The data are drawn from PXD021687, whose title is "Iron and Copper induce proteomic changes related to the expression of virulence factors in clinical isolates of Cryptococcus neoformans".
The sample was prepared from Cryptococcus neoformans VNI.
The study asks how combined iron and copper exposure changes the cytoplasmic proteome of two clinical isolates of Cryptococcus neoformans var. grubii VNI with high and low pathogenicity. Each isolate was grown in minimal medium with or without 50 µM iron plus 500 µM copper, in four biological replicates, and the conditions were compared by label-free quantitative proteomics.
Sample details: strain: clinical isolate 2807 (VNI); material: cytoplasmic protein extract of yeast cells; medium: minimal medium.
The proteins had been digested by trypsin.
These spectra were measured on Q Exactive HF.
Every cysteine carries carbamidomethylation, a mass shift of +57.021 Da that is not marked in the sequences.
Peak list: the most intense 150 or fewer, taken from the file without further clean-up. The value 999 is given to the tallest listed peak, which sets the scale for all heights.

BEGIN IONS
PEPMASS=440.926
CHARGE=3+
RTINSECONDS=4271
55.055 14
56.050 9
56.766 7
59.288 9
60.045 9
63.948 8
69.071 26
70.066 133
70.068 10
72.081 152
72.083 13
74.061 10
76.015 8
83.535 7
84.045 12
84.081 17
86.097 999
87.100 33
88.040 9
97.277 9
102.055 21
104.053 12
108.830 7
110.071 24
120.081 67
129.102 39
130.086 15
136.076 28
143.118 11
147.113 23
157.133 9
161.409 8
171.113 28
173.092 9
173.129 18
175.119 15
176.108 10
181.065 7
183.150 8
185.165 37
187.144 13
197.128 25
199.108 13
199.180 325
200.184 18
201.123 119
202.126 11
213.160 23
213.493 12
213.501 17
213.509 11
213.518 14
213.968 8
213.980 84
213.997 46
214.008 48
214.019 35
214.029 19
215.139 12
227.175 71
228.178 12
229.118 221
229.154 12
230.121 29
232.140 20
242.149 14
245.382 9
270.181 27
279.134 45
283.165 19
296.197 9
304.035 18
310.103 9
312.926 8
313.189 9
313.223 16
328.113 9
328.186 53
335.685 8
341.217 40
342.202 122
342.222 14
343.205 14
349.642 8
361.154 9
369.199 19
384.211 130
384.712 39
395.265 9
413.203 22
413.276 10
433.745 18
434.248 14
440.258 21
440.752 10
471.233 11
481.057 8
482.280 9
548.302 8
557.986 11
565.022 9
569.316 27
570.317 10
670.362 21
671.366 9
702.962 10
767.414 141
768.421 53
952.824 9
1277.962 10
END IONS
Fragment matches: 60.045: imm. S; 70.066: imm. P; 72.081: imm. V; 74.061: imm. T; 86.097: imm. L/I; 87.100: imm. L/I isotope; 88.040: imm. D; 110.071: imm. H; 171.113: internal PT-CO; 173.129: internal SI-CO; 175.119: y1; 185.165: internal IV-CO; 197.128: internal VP; 199.108: internal PT; 199.180: a2; 200.184: a2 isotope; 201.123: internal SI; 202.126: internal SI isotope; 213.160: internal IV; 227.175: b2; 228.178: b2 isotope; 229.118: internal LD; 230.121: internal LD isotope; 232.140: y2; 328.186: internal DIV; 335.685: y6++; 342.202: b3; 343.205: b3 isotope; 369.199: y3; 384.211: y7++; 384.712: y7++ isotope; 433.745: y8++; 434.248: y8++ isotope; 482.280: y4; 569.316: y5; 570.317: y5 isotope; 670.362: y6; 671.366: y6 isotope; 767.414: y7; 768.421: y7 isotope
Candidate: ILDIVPTSIHGR [99%]
Explained intensity: 72%; Protein: Fructose-1,6-bisphosphatase (CNAG_00057, J9VKH0); Organism: Cryptococcus neoformans